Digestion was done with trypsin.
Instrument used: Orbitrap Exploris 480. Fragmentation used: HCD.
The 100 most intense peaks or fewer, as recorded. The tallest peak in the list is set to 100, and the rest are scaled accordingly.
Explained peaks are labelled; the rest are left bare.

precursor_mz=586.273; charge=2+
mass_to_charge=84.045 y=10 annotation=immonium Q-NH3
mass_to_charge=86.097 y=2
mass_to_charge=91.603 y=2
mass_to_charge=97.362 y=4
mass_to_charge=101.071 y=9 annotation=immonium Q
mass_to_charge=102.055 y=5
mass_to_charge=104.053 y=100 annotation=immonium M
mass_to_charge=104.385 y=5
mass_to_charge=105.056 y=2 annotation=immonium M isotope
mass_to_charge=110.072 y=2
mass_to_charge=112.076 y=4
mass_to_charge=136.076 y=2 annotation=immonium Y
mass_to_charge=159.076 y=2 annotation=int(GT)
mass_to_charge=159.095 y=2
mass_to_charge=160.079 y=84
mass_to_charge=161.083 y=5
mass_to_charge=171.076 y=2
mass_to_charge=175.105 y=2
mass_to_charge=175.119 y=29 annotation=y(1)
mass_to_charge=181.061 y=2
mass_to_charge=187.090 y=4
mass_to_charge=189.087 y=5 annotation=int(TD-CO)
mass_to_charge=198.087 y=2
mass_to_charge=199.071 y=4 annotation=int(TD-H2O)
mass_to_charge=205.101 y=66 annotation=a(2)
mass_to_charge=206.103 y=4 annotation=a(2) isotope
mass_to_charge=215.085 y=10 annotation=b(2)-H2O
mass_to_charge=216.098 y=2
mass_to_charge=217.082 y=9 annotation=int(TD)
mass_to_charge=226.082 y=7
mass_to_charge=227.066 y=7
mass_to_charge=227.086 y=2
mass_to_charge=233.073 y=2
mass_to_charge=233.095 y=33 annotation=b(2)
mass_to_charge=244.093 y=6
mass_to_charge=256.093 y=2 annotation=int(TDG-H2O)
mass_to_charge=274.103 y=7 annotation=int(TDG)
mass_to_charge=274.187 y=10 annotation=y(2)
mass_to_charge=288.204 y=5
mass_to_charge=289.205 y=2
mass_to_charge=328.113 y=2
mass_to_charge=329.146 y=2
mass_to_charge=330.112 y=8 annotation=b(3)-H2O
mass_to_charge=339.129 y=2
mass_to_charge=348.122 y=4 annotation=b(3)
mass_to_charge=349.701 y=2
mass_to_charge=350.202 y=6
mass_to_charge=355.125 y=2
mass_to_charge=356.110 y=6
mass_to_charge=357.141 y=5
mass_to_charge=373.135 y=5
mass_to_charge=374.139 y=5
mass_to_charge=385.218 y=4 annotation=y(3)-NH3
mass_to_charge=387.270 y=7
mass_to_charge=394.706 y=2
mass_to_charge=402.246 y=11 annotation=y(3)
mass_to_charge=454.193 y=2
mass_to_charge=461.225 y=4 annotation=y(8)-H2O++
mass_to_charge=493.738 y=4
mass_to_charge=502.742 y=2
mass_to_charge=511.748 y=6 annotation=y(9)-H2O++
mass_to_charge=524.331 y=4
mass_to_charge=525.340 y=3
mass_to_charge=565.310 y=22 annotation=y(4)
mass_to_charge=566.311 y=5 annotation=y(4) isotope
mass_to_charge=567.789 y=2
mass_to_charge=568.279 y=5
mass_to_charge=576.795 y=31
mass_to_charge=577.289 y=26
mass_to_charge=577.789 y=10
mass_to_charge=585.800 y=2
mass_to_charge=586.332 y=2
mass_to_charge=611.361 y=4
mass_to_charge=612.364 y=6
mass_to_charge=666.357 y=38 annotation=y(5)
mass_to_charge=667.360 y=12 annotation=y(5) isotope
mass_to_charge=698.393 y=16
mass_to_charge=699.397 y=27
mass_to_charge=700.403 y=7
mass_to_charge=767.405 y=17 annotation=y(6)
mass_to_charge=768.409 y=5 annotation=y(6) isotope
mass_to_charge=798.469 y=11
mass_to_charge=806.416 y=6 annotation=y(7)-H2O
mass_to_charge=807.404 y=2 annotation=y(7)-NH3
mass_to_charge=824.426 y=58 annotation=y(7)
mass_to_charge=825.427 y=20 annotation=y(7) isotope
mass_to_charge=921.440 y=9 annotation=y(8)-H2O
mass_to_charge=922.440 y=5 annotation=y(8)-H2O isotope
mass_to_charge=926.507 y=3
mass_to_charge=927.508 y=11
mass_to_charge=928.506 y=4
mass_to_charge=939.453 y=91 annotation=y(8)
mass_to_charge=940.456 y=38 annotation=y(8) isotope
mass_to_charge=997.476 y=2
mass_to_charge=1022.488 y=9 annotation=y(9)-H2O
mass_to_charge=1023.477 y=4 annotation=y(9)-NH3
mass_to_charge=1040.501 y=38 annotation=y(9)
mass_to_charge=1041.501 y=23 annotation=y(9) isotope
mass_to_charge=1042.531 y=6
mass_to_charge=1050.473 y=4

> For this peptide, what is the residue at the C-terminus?
R, arginine.

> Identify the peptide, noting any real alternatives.
- MTDGTTYQVR (prob. 99%)

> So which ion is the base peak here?
Peak at m/z 104.053, assigned immonium M: the immonium ion of methionine.

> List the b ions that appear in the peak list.
b2 and b3.

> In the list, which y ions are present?
y1, y2, y3, y4, y5, y6, y7, y8 and y9.